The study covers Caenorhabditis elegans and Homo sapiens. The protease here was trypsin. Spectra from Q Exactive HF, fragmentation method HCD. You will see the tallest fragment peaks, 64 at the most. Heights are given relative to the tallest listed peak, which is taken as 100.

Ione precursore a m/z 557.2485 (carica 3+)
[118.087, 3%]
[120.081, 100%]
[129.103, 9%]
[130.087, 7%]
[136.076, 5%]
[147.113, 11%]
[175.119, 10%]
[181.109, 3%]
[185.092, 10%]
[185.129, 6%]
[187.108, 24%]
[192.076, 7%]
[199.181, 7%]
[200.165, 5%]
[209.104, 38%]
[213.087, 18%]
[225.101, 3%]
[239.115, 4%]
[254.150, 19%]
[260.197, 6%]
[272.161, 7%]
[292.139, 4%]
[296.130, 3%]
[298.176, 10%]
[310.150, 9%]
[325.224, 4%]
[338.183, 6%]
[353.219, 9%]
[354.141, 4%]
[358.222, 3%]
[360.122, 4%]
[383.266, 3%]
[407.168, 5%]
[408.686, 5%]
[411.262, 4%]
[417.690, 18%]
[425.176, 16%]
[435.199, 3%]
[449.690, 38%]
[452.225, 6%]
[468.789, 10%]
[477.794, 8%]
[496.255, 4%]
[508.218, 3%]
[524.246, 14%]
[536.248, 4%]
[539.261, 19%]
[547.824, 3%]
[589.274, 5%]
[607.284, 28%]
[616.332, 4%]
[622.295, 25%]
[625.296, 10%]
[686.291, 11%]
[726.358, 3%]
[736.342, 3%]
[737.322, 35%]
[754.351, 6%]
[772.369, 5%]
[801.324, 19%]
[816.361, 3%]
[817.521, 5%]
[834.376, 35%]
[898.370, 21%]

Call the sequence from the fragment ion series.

Since the precursor at m/z 557.2485 has charge 3+, its neutral mass is 1668.724 Da.

From a start of water plus a proton (19.018), the y ions read from the C-terminal end:
y1 175.119: +156.101 = R
y2 338.183: +163.064 = Y
y3 452.225: +114.042 = N
y4 539.261: +87.036 = S
y5 686.291: +147.030 = M(+15.99)
y6 801.324: +115.033 = D
y7 898.370: +97.046 = P
What is left from the last y ion to MH+: 771.36 = an unassigned stretch

The b series goes from the N-terminus, and its starting value is a proton (1.007):
b2 209.104: +208.097 = a gap (could be A + H, in either order)
b3 310.150: +101.046 = T
b4 425.176: +115.026 = D
b5 524.246: +99.070 = V
b6 625.296: +101.050 = T
b7 772.369: +147.073 = F

These singly charged ions give only part of the sequence: [208.097 Da]TDVTFPDM(ox)SNYR.

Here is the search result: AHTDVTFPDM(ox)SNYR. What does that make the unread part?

AH weighs 208.096, for the gap of 208.097.
Calculated mass 1668.720 Da; observed 1668.724 Da.

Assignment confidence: confident
Peak annotations: 120.081 = Imm-F | 136.076 = Imm-Y | 175.119 = y1 | 181.109 = a2 | 185.092 = int. PD-CO | 209.104 = b2 | 213.087 = int. PD | 239.115 = int. HT | 292.139 = b3-H2O | 310.150 = b3 | 338.183 = y2 | 354.141 = int. HTD | 360.122 = int. PDM(ox) | 407.168 = b4-H2O | 417.690 = y7-CH4SO++ | 425.176 = b4 | 435.199 = y3-NH3 | 449.690 = y7++ | 452.225 = y3 | 496.255 = a5 | 524.246 = b5 | 539.261 = y4 | 607.284 = b6-H2O | 622.295 = y5-CH4SO | 625.296 = b6 | 686.291 = y5 | 737.322 = y6-CH4SO | 754.351 = b7-H2O | 772.369 = b7 | 801.324 = y6 | 834.376 = y7-CH4SO | 898.370 = y7